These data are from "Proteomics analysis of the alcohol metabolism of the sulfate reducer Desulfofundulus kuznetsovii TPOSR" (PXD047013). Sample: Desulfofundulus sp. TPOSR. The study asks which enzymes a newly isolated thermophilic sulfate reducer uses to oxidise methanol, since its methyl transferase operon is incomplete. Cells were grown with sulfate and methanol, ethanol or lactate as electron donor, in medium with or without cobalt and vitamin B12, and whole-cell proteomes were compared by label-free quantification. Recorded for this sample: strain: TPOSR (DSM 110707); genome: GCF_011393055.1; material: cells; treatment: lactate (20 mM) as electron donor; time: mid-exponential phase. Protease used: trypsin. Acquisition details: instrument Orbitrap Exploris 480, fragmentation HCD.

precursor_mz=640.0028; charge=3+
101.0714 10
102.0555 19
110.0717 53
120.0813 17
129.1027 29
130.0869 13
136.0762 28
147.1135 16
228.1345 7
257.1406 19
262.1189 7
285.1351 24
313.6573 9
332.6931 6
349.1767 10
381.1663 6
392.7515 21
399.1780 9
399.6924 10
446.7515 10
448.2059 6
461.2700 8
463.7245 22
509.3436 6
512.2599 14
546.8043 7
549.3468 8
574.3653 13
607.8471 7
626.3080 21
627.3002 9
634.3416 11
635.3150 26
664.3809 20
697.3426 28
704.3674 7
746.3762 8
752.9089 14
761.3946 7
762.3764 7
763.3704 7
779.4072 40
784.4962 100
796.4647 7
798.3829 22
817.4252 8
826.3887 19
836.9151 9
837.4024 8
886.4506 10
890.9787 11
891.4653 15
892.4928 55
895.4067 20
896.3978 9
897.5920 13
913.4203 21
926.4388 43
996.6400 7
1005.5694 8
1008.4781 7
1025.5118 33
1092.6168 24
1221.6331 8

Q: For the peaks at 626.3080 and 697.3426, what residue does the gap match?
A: Taking the difference yields 71.0346, in agreement with alanine (A), residue mass 71.0371.

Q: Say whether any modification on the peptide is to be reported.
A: The answer is no.

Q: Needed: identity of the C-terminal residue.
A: Lysine, symbol K.

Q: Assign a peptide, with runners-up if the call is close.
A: HFNLNAESILDDRFVK (99%)

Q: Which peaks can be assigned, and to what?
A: 892.4928 y7, 110.0717 immonium H, 779.4072 y6, 129.1027 y1-H2O, 697.3426 b6, 285.1351 b2, 1092.6168 y9, 626.3080 b5, 913.4203 b8, 895.4067 b8-H2O, 664.3809 y5, 826.3887 b7, 102.0555 immonium E, 257.1406 a2, 120.0813 immonium F, 147.1135 y1, 512.2599 b4, 130.0869 y1-NH3, 890.9787 y15^2+, 446.7515 y7^2+, 349.1767 b6^2+, 886.4506 b15^2+, 896.3978 b8-NH3, 313.6573 b5^2+, 399.1780 b3, 836.9151 b14^2+, 1005.5694 y8, 817.4252 y14^2+, 1221.6331 y10, 549.3468 y4, 546.8043 y9^2+, 763.3704 b13^2+, 762.3764 y6-NH3, 761.3946 y6-H2O, 228.1345 internal NL, 262.1189 internal FN, 1008.4781 b9-H2O, 381.1663 b3-H2O, 332.6931 y5^2+, 448.2059 b8-H2O^2+

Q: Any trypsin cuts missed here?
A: 1 missed, following R13.

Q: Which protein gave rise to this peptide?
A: Glutamate synthase (NADPH) GltB3 subunit (SAMN02745219_02640, A0A1M6JL54, Desulfofundulus thermosubterraneus), residues 253 to 268.